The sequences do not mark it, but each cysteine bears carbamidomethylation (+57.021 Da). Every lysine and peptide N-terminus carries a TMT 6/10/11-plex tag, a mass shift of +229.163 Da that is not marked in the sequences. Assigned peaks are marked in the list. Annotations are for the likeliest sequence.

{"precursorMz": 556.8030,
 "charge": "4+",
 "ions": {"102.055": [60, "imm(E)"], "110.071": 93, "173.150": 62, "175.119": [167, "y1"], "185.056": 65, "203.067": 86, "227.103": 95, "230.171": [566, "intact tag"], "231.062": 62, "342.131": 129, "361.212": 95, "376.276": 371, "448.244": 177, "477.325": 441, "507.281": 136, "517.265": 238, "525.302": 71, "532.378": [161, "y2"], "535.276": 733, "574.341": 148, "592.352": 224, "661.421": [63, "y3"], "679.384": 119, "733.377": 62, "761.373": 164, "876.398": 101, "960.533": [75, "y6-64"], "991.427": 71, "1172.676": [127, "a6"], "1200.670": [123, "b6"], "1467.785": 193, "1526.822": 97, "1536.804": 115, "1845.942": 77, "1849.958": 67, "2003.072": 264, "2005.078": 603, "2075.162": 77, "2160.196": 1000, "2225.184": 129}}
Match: FSKYSEM[Oxidation]SEEKR (confidence 90%)
Mods: oxidation on M7
Calculated mass: 2223.1814 Da
Error: +0.7 ppm
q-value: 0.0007
Protein match: U2 snRNP-associated SURP motif-containing protein (U2SURP, O15042)
Protein positions: 830-841

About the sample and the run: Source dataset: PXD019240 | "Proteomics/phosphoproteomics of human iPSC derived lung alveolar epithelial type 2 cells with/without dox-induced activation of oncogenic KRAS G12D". The biological source of the sample is Homo sapiens. Experimental condition: strain: iPSC line with NKX2-1 GFP and SFTPC tdTomato reporters; material: iPSC-derived alveolar epithelial type 2 cells; genotype: doxycycline-inducible KRAS G12D in AAVS1; extract: whole proteome; tmt mix: doxycycline vs vehicle. The enzyme used for digestion was trypsin. For these measurements the instrument was Q Exactive HF-X. These are deconvoluted peaks, so an ion of higher charge, the precursor included, can appear at its 1+ m/z.